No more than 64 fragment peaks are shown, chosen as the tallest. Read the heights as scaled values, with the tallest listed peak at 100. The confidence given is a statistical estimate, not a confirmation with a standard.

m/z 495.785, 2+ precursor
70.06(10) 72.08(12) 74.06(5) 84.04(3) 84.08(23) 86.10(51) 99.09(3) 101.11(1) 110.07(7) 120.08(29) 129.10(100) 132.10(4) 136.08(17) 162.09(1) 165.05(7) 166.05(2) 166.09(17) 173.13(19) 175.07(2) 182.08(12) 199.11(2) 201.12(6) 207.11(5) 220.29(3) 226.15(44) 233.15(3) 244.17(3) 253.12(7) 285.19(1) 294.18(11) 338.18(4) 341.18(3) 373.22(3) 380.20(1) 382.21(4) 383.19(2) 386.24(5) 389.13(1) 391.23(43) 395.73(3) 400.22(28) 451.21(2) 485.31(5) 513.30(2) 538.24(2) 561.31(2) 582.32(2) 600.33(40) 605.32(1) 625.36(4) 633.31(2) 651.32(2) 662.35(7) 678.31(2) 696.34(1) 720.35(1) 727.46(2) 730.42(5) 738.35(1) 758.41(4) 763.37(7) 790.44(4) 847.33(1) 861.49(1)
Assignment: SLKGVDPKF
Confidence: 0.99
Other candidates: -
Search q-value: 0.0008 | Order not shown by the fragments: S1-L2
Ions assigned: 166.09 y1, 294.18 y2, 391.23 y3, 662.35 y6, 790.44 y7, 395.73 y7^2, 201.12 b2, 386.24 b4, 485.31 b5, 600.33 b6, 373.22 y3-18, 582.32 b6-18, 173.13 a2, 226.15 int PK, 285.19 int KGV, 341.18 int DPK, 400.22 int KGVD, 72.08 Imm-V, 84.08 Imm-K-17, 86.10 Imm-L/I, 101.11 Imm-K, 120.08 Imm-F

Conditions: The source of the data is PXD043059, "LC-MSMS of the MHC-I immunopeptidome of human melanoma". The sample analysed here came from Homo sapiens. The peptides under study were measured in the absence of a protease digestion step. Instrument | orbitrap.